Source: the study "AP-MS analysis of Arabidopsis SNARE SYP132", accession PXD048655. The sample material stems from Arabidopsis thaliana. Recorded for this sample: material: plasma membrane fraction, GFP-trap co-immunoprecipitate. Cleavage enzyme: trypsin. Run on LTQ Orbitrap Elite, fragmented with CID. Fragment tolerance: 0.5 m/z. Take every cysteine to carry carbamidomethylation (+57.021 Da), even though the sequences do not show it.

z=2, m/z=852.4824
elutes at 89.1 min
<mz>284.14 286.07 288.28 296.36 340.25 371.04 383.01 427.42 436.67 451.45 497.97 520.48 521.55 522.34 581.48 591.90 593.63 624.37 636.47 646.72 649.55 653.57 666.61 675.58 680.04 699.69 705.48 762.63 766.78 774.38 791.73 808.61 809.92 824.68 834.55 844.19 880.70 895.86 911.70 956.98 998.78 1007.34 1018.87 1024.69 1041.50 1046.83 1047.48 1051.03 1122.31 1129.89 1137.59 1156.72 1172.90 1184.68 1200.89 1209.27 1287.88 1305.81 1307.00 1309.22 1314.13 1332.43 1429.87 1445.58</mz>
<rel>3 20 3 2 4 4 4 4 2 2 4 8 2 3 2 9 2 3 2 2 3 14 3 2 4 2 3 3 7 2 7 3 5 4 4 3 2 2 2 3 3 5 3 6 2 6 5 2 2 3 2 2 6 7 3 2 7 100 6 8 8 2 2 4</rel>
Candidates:
#1 IGDIPAIEEFVFLKL - 99%
Formula: C83H130N16O22; Precursor mass error: -2.5 ppm; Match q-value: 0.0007
Fragment matches: b3 (286.07), y4 (520.48), y4 isotope (521.55), y11++ (653.57), y8 (1024.69), a11 (1156.72), b11 (1184.68), y11-H2O (1287.88), y11 (1305.81), y11 isotope (1307.00)